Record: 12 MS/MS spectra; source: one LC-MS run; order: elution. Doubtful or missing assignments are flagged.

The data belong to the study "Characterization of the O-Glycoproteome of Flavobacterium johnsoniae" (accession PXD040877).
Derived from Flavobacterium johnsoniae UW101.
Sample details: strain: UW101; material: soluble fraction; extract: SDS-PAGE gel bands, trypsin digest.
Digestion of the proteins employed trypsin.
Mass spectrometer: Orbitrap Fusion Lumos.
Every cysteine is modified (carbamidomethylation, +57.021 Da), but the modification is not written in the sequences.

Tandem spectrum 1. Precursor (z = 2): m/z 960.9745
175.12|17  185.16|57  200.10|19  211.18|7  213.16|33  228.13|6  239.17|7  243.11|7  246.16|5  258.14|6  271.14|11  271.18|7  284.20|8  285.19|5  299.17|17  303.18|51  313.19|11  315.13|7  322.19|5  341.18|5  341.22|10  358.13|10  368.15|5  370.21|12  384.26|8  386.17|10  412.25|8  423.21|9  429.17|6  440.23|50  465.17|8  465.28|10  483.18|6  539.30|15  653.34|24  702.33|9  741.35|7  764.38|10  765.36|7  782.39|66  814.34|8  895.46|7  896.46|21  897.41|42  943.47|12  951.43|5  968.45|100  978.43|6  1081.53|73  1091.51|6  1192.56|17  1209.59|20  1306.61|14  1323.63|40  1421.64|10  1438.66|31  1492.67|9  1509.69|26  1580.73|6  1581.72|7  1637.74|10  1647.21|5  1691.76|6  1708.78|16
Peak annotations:
| m/z | ion |
|---|---|
| 175.12 | y1 |
| 185.16 | a2 |
| 200.10 | AGA internal |
| 213.16 | b2 |
| 243.11 | NQ internal |
| 246.16 | y2 |
| 271.14 | AGAA internal |
| 284.20 | b3 |
| 303.18 | y3 |
| 313.19 | QLA internal |
| 315.13 | GAAN(deam) internal |
| 341.22 | b4 |
| 358.13 | N(deam)NQ internal |
| 384.26 | a5 |
| 412.25 | b5 |
| 423.21 | y4-NH3 |
| 429.17 | AN(deam)NQ internal |
| 440.23 | y4 |
| 465.28 | b6-H2O |
| 539.30 | y5 |
| 653.34 | y6 |
| 764.38 | y7-H2O |
| 765.36 | y7-NH3 |
| 782.39 | y7 |
| 897.41 | y8 |
| 951.43 | y9-NH3 |
| 968.45 | y9 |
| 1081.53 | y10 |
| 1192.56 | y11-NH3 |
| 1209.59 | y11 |
| 1306.61 | y12-NH3 |
| 1323.63 | y12 |
| 1421.64 | y13-NH3 |
| 1438.66 | y13 |
| 1492.67 | y14-NH3 |
| 1509.69 | y14 |
| 1580.73 | y15 |
| 1581.72 | y15 M+1 |
| 1691.76 | y17-NH3 |
| 1708.78 | y17 |
Sequence: VIAGAAN(deam)NQLADENVHGAR, probability 0.99
PTMs: deamidation on N7; Monoisotopic mass: 1919.9450 Da; Precursor mass error: -5.5 ppm

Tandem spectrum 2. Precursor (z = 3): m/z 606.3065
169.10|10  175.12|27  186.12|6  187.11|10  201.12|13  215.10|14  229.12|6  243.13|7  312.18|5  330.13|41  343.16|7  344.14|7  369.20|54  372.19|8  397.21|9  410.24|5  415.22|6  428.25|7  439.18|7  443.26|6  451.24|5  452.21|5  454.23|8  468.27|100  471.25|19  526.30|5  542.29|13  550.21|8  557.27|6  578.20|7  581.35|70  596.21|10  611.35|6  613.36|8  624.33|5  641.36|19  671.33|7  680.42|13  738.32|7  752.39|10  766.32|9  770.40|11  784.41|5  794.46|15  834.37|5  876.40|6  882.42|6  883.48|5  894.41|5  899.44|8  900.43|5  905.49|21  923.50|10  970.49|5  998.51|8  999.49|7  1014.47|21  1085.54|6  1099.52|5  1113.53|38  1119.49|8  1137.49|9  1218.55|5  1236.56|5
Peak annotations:
| m/z | ion |
|---|---|
| 175.12 | y1 |
| 187.11 | a2 |
| 201.12 | DL-CO internal |
| 215.10 | b2 |
| 229.12 | DL internal |
| 312.18 | y2 |
| 330.13 | b3 |
| 343.16 | ENV internal |
| 344.14 | DDL internal |
| 369.20 | y3 |
| 372.19 | KEN internal |
| 428.25 | GLKE internal |
| 451.24 | y4-NH3 |
| 452.21 | E(al)GLK internal |
| 468.27 | y4 |
| 471.25 | KENV internal |
| 526.30 | y9 2+ |
| 578.20 | b5-H2O |
| 581.35 | y5 |
| 596.21 | b5 |
| 611.35 | y11 2+ |
| 680.42 | y6 |
| 738.32 | a7 |
| 766.32 | b7 |
| 794.46 | y7 |
| 876.40 | b8-H2O |
| 894.41 | b8 |
| 905.49 | y8-H2O |
| 923.50 | y8 |
| 1119.49 | b10-H2O |
| 1137.49 | b10 |
| 1218.55 | b11-H2O |
| 1236.56 | b11 |
Sequence: VDDLEGLKENVIVGHR with an aluminium ion in place of three protons (+23.958 Da); the site is not settled, probability 0.90

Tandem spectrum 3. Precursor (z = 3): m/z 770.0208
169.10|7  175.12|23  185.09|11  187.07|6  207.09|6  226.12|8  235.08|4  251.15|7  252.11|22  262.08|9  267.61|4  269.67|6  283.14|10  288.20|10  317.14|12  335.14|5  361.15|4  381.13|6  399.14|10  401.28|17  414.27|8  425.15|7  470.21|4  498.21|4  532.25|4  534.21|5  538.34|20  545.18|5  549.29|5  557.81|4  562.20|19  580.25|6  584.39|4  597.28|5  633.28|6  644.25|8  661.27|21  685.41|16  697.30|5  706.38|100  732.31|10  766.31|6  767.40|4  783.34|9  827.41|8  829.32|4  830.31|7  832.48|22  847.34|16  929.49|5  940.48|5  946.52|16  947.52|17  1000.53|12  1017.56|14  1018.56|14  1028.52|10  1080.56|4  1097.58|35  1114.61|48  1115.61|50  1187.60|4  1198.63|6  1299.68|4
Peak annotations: none
Sequence: none found

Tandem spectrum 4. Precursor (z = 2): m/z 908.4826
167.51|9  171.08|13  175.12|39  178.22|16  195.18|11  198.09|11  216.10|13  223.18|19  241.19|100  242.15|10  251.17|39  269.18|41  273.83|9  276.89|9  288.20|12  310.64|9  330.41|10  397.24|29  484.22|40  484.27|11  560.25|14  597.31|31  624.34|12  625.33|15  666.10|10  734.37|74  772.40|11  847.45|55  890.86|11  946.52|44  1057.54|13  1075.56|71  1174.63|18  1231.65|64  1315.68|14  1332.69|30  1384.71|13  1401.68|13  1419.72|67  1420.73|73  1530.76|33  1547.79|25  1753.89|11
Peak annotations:
| m/z | ion |
|---|---|
| 175.12 | y1 |
| 198.09 | QS-H2O internal |
| 216.10 | QS internal |
| 241.19 | a2 |
| 242.15 | IQ internal |
| 251.17 | b2-H2O |
| 269.18 | b2 |
| 397.24 | b3 |
| 484.22 | y4 |
| 484.27 | b4 |
| 597.31 | y5 |
| 624.34 | b6-H2O |
| 734.37 | y6 |
| 847.45 | y7 |
| 946.52 | y8 |
| 1075.56 | y9 |
| 1174.63 | y10 |
| 1231.65 | y11 |
| 1315.68 | y12-NH3 |
| 1332.69 | y12 |
| 1419.72 | y13 |
| 1420.73 | y13 M+1 |
| 1530.76 | y14-NH3 |
| 1547.79 | y14 |
Sequence: (ac)-IIQSTGVEVIHLGHDR, probability 0.80

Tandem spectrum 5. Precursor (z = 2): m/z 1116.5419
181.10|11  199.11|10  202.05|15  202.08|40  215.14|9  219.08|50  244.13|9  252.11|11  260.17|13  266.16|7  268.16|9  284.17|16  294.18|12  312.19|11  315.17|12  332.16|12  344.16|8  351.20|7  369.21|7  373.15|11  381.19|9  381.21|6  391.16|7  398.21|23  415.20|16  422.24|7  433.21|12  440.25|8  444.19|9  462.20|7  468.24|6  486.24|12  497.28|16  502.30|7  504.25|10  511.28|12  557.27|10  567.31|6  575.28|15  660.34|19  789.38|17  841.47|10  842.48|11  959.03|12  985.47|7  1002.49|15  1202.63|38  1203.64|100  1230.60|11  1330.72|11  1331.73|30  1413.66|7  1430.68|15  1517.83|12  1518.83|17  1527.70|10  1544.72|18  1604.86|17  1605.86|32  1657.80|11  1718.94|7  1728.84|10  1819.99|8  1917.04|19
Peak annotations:
| m/z | ion |
|---|---|
| 219.08 | b2 |
| 244.13 | TAA internal |
| 266.16 | y2-H2O |
| 268.16 | b3-CH4SO |
| 284.17 | y2 |
| 332.16 | b3 |
| 369.21 | b4-CH4SO |
| 381.19 | y3-NH3 |
| 398.21 | y3 |
| 415.20 | b4-H2O |
| 433.21 | b4 |
| 440.25 | b5-CH4SO |
| 486.24 | b5-H2O |
| 497.28 | y4 |
| 504.25 | b5 |
| 511.28 | b6-CH4SO |
| 557.27 | b6-H2O |
| 575.28 | b6 |
| 660.34 | y5 |
| 789.38 | y6 |
| 985.47 | b10-NH3 |
| 1002.49 | b10 |
| 1230.60 | b12 |
| 1413.66 | y12-NH3 |
| 1430.68 | y12 |
| 1527.70 | y13-NH3 |
| 1544.72 | y13 |
| 1657.80 | y14 |
| 1728.84 | y15 |
Sequence: AM(ox)ITAALNGE(me)LDNVEYVNHK, probability 0.85
PTMs: oxidation on M2 and methylation on E10; Monoisotopic mass: 2231.0892 Da; Precursor mass error: -8.9 ppm

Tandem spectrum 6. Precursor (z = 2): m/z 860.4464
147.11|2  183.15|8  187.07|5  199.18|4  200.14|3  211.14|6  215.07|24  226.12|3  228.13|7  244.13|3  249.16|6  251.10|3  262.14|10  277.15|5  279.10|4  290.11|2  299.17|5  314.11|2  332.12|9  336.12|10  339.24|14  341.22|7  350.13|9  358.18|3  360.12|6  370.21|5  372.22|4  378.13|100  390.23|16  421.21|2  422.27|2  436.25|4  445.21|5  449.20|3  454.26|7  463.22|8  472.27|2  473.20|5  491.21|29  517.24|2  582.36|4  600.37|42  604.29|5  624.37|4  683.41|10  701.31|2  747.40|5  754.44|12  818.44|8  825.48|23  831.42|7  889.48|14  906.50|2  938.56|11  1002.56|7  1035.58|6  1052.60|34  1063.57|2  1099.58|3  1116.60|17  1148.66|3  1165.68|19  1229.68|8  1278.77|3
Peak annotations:
| m/z | ion |
|---|---|
| 147.11 | y1 |
| 183.15 | PI-CO internal |
| 187.07 | a2 |
| 200.14 | IN-CO internal |
| 211.14 | PI internal |
| 215.07 | b2 |
| 228.13 | IN internal |
| 244.13 | y2-H2O |
| 249.16 | YL-CO internal |
| 251.10 | DY-CO internal |
| 262.14 | y2 |
| 277.15 | YL internal |
| 279.10 | DY internal |
| 290.11 | AAM(ox) internal |
| 299.17 | NLA internal |
| 339.24 | PIK internal |
| 341.22 | LIN internal |
| 350.13 | a3 |
| 358.18 | M(ox)PI internal |
| 360.12 | b3-H2O |
| 370.21 | NLAA internal |
| 372.22 | y3-H2O |
| 378.13 | b3 |
| 390.23 | y3 |
| 454.26 | PIKD internal |
| 463.22 | a4 |
| 473.20 | b4-H2O |
| 491.21 | b4 |
| 582.36 | y5-H2O |
| 600.37 | y5 |
| 604.29 | b5 |
| 683.41 | y6-CH4SO |
| 701.31 | b6-NH3 |
| 747.40 | y6 |
| 754.44 | y7-CH4SO |
| 818.44 | y7 |
| 825.48 | y8-CH4SO |
| 831.42 | b7 |
| 889.48 | y8 |
| 938.56 | y9-CH4SO |
| 1002.56 | y9 |
| 1052.60 | y10-CH4SO |
| 1099.58 | y10-NH3 |
| 1116.60 | y10 |
| 1165.68 | y11-CH4SO |
| 1229.68 | y11 |
| 1278.77 | y12-CH4SO |
Sequence: (ac)-GDYLINLAAM(ox)PIKDK, probability 0.85
PTMs: acetylation on the N-terminus and oxidation on M10; Monoisotopic mass: 1718.8913 Da; Precursor mass error: -7.6 ppm

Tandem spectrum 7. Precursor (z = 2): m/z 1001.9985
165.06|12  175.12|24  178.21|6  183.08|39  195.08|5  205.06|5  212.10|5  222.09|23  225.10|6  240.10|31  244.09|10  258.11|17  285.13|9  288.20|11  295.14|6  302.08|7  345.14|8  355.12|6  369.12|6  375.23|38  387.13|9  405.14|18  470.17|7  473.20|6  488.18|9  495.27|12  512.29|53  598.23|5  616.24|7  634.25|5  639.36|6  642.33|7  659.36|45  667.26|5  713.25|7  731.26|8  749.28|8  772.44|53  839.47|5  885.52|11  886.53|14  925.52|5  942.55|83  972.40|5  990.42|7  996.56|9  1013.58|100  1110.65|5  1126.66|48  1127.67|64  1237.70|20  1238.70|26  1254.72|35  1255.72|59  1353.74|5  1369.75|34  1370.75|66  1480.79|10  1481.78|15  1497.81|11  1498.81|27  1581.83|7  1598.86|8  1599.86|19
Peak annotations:
| m/z | ion |
|---|---|
| 175.12 | y1 |
| 183.08 | b2-H2O |
| 205.06 | GM(ox) internal |
| 225.10 | HS internal |
| 240.10 | b3-H2O |
| 244.09 | QD internal |
| 258.11 | b3 |
| 285.13 | FH internal |
| 288.20 | y2 |
| 345.14 | TQD internal |
| 375.23 | y3 |
| 387.13 | b4-H2O |
| 405.14 | b4 |
| 473.20 | TQDQ internal |
| 488.18 | b5-H2O |
| 495.27 | y4-NH3 |
| 512.29 | y4 |
| 616.24 | b6-H2O |
| 634.25 | b6 |
| 642.33 | y5-NH3 |
| 659.36 | y5 |
| 731.26 | b7-H2O |
| 749.28 | b7 |
| 772.44 | y6 |
| 885.52 | y7 |
| 925.52 | y8-NH3 |
| 942.55 | y8 |
| 972.40 | b9-H2O |
| 990.42 | b9 |
| 996.56 | y9-NH3 |
| 1013.58 | y9 |
| 1126.66 | y10 |
| 1127.67 | y10 M+1 |
| 1237.70 | y11-NH3 |
| 1238.70 | y11-NH3 M+1 |
| 1254.72 | y11 |
| 1369.75 | y12 |
| 1480.79 | y13-NH3 |
| 1481.78 | y13-NH3 M+1 |
| 1497.81 | y13 |
| 1581.83 | y14-NH3 |
| 1598.86 | y14 |
Sequence: (ac)-ASGM(ox)TQDQLAGILFHSLR, probability 0.85
PTMs: acetylation on the N-terminus and oxidation on M4; Monoisotopic mass: 2001.9942 Da; Precursor mass error: -5.9 ppm

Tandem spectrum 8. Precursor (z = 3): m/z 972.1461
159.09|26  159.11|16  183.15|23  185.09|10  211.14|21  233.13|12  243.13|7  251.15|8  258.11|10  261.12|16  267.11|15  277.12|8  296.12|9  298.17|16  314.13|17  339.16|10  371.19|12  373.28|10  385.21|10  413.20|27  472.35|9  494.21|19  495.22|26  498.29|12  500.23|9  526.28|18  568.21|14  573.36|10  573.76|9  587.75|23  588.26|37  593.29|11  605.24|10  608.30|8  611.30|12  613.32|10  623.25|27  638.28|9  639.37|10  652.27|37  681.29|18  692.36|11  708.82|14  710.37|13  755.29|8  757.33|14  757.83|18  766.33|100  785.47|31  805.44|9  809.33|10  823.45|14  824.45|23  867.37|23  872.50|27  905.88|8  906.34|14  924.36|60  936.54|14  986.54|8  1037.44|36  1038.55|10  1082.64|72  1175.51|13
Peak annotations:
| m/z | ion |
|---|---|
| 159.09 | immonium W |
| 183.15 | PL-CO internal |
| 185.09 | SP internal |
| 211.14 | PL internal |
| 243.13 | EI internal |
| 251.15 | IH internal |
| 267.11 | HE internal |
| 296.12 | PSE-H2O internal |
| 298.17 | PLS internal |
| 314.13 | PSE internal |
| 373.28 | y3 |
| 385.21 | LSPS internal |
| 413.20 | PSEV internal |
| 472.35 | y4 |
| 494.21 | b4 |
| 495.22 | DIHE internal |
| 526.28 | PSEVL internal |
| 568.21 | HEWD internal |
| 587.75 | b9 2+ |
| 605.24 | b5-H2O |
| 611.30 | PLSPSE internal |
| 623.25 | b5 |
| 639.37 | PSEVLL internal |
| 652.27 | b10 2+ |
| 708.82 | b11 2+ |
| 757.33 | b12-H2O 2+ |
| 757.83 | b12-H2O 2+ M+1 |
| 766.33 | b12 2+ |
| 785.47 | y7 |
| 809.33 | b6 |
| 867.37 | b14 2+ |
| 872.50 | y8 |
| 906.34 | b7-H2O |
| 924.36 | b7 |
| 1037.44 | b8 |
| 1082.64 | y10 |
Sequence: (ac)-GAWHEWDIHEIDMAVPLSPSEVLLK, probability 0.85
PTMs: acetylation on the N-terminus; Monoisotopic mass: 2913.4371 Da; Precursor mass error: -7.1 ppm

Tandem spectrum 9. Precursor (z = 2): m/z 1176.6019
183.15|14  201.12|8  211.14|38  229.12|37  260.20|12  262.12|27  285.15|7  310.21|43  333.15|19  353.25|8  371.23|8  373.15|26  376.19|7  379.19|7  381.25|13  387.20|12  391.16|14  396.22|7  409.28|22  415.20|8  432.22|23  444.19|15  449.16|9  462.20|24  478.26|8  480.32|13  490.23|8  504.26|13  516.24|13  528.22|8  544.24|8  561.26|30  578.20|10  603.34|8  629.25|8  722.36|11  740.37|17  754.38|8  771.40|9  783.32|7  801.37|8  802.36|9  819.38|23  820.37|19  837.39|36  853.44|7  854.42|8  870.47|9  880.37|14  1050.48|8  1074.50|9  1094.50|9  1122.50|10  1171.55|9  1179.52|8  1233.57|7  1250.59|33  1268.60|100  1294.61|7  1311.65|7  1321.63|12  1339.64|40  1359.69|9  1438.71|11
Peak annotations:
| m/z | ion |
|---|---|
| 201.12 | a2 |
| 229.12 | b2 |
| 260.20 | y2 |
| 310.21 | PLV internal |
| 333.15 | FNA internal |
| 371.23 | y3-H2O |
| 373.15 | EFN-H2O internal |
| 376.19 | b3 |
| 381.25 | APLV internal |
| 391.16 | EFN internal |
| 396.22 | NAPL internal |
| 409.28 | PLVV internal |
| 462.20 | EFNA internal |
| 480.32 | PLVVA internal |
| 490.23 | b4 |
| 528.22 | y4 |
| 544.24 | b5-NH3 |
| 561.26 | b5 |
| 722.36 | y6-H2O |
| 740.37 | y6 |
| 754.38 | b7-NH3 |
| 771.40 | b7 |
| 837.39 | y7-NH3 |
| 853.44 | b8-NH3 |
| 854.42 | y7 |
| 870.47 | b8 |
| 1294.61 | y11-H2O |
Sequence: VEFNAPLVVAPPTYNIVDELK with an aluminium ion in place of three protons (+23.958 Da); the site is not settled, probability 0.90

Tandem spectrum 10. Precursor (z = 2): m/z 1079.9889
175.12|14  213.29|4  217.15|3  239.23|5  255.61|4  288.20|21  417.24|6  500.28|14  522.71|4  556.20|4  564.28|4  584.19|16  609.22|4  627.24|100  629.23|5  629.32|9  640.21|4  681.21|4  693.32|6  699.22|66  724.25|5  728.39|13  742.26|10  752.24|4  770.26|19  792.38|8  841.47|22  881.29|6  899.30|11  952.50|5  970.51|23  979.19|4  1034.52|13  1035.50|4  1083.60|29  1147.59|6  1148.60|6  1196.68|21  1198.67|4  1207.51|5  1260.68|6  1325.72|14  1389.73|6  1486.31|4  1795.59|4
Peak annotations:
| m/z | ion |
|---|---|
| 175.12 | y1 |
| 288.20 | y2 |
| 417.24 | y3 |
| 500.28 | y4-CH4SO |
| 556.20 | a5 |
| 564.28 | y4 |
| 584.19 | b5 |
| 629.32 | y5-CH4SO |
| 681.21 | b6-H2O |
| 693.32 | y5 |
| 699.22 | b6 |
| 728.39 | y6-CH4SO |
| 742.26 | a7 |
| 752.24 | b7-H2O |
| 770.26 | b7 |
| 792.38 | y6 |
| 841.47 | y7-CH4SO |
| 881.29 | b8-H2O |
| 899.30 | b8 |
| 970.51 | y8-CH4SO |
| 1034.52 | y8 |
| 1083.60 | y9-CH4SO |
| 1147.59 | y9 |
| 1148.60 | y9 M+1 |
| 1196.68 | y10-CH4SO |
| 1260.68 | y10 |
| 1325.72 | y11-CH4SO |
| 1389.73 | y11 |
Sequence: VDMVDDAELLELVEM(ox)EIR with an aluminium ion in place of three protons (+23.958 Da) (unlocalised), probability 0.90

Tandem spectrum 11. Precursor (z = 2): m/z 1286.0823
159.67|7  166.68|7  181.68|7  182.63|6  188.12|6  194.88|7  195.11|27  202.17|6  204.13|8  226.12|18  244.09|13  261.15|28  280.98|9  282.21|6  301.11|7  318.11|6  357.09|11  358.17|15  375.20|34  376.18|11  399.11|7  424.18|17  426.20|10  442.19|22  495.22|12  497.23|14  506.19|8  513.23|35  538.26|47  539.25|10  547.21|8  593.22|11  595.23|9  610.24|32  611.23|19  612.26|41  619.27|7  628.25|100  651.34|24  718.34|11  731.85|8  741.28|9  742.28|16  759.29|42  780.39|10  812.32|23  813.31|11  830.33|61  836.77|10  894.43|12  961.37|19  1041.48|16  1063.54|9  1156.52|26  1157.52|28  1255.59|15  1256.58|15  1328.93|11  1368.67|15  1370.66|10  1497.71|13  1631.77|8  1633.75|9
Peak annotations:
| m/z | ion |
|---|---|
| 195.11 | b2-H2O |
| 204.13 | y2 |
| 244.09 | NE internal |
| 261.15 | y3 |
| 301.11 | DNA internal |
| 318.11 | ADM internal |
| 358.17 | y4-NH3 |
| 375.20 | y4 |
| 424.18 | b4-H2O |
| 442.19 | b4 |
| 495.22 | b5-H2O |
| 513.23 | b5 |
| 538.26 | y5 |
| 610.24 | b6-H2O |
| 611.23 | b6-NH3 |
| 628.25 | b6 |
| 651.34 | y6 |
| 741.28 | b7-H2O |
| 759.29 | b7 |
| 812.32 | b8-H2O |
| 813.31 | b8-NH3 |
| 830.33 | b8 |
| 894.43 | y8 |
| 961.37 | b9 |
| 1156.52 | y10 |
| 1157.52 | y10 M+1 |
| 1255.59 | y11 |
| 1368.67 | y12 |
| 1497.71 | y13 |
Sequence: (ac)-LGDNADMAMIELVDFNELYNGGK, probability 0.85
PTMs: acetylation on the N-terminus; Monoisotopic mass: 2570.1669 Da; Precursor mass error: -6.5 ppm

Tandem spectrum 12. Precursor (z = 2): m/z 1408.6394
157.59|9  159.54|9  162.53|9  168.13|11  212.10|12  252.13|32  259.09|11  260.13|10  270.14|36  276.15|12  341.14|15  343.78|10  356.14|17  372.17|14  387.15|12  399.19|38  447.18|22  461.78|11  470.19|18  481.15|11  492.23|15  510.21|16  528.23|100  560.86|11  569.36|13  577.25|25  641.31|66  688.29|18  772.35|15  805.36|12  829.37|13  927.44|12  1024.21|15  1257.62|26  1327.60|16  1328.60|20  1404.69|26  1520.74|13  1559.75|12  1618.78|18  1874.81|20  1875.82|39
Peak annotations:
| m/z | ion |
|---|---|
| 252.13 | b2-H2O |
| 259.09 | EE internal |
| 270.14 | b2 |
| 276.15 | y2 |
| 372.17 | EEL internal |
| 387.15 | QEE internal |
| 399.19 | b3 |
| 447.18 | PSFD internal |
| 492.23 | y4 |
| 510.21 | b4-H2O |
| 528.23 | b4 |
| 641.31 | b5 |
| 772.35 | b6 |
| 829.37 | b7 |
| 1327.60 | y11 |
| 1328.60 | y11 M+1 |
| 1874.81 | y16 |
| 1875.82 | y16 M+1 |
Sequence: (ac)-VQEELMGIPSFDTPDFSELFSEEK, probability 0.40